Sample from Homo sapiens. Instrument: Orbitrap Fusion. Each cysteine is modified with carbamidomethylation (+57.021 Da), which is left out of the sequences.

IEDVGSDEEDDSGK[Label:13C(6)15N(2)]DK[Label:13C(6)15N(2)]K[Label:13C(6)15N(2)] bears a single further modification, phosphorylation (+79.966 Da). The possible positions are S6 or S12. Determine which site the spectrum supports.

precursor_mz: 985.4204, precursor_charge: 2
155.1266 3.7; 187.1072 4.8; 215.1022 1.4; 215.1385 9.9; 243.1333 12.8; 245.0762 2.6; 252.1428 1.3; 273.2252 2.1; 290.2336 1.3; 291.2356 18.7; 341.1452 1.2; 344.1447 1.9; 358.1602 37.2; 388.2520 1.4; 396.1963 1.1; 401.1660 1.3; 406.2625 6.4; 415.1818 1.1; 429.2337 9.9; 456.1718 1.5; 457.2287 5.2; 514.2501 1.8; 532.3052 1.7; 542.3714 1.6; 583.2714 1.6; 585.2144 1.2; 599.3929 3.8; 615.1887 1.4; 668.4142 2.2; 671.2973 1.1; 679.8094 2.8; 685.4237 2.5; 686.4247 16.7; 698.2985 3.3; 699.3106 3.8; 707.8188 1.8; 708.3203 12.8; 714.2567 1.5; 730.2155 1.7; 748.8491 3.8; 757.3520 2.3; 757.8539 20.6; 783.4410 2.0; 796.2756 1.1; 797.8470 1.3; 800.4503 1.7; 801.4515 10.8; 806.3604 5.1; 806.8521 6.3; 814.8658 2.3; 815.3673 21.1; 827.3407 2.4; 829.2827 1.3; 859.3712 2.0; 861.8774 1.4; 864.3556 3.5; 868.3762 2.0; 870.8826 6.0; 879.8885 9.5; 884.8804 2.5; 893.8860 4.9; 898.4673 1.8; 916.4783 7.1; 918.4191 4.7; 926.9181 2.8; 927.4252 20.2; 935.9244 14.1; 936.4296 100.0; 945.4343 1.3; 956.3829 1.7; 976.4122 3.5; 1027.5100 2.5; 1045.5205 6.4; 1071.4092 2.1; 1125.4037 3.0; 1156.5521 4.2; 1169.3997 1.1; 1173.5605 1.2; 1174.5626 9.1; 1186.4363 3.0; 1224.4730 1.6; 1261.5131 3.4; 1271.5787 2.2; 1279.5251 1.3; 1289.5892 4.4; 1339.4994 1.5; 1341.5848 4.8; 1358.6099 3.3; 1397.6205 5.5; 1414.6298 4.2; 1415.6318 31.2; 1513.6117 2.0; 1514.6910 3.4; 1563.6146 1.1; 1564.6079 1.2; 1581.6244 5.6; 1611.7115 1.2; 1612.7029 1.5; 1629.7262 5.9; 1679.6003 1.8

The ion evidence from y6 at 686.4247, y7 at 801.4515 and y10 at 1174.5626 matches a modified S6 and not a modification on S12. The modification sits at S6, so the peptide is IEDVGS[Phospho]DEEDDSGK[Label:13C(6)15N(2)]DK[Label:13C(6)15N(2)]K[Label:13C(6)15N(2)].

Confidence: confident
Matched peaks:
- 155.1266: y1
- 187.1072: internal DV-28
- 215.1022: internal DV
- 215.1385: a2
- 243.1333: b2
- 245.0762: internal ED
- 252.1428: internal K[Label:13C(6)15N(2)]D
- 273.2252: y2-18
- 291.2356: y2
- 344.1447: internal EDV
- 358.1602: b3
- 388.2520: y3-18
- 396.1963: internal DSGK[Label:13C(6)15N(2)]
- 401.1660: internal EDVG
- 406.2625: y3
- 429.2337: a4
- 457.2287: b4
- 514.2501: b5
- 542.3714: y4
- 583.2714: b6-98
- 599.3929: y5
- 668.4142: y6-18
- 679.8094: y12-98^2+
- 686.4247: y6
- 698.2985: b7-98
- 708.3203: y13-98^2+
- 757.8539: y14-98^2+
- 783.4410: y7-18
- 796.2756: b7
- 801.4515: y7
- 815.3673: y15-98^2+
- 827.3407: b8-98
- 859.3712: b16-98^2+
- 864.3556: y15^2+
- 879.8885: y16-98^2+
- 898.4673: y8-18
- 916.4783: y8
- 936.4296: precursor-98^2+
- 956.3829: b9-98
- 976.4122: precursor-18^2+
- 1027.5100: y9-18
- 1045.5205: y9
- 1071.4092: b10-98
- 1156.5521: y10-18
- 1174.5626: y10
- 1186.4363: b11-98
- 1271.5787: y11-18
- 1289.5892: y11
- 1358.6099: y12-98
- 1415.6318: y13-98
- 1513.6117: y13
- 1514.6910: y14-98
- 1581.6244: b15-98
- 1629.7262: y15-98
- 1679.6003: b15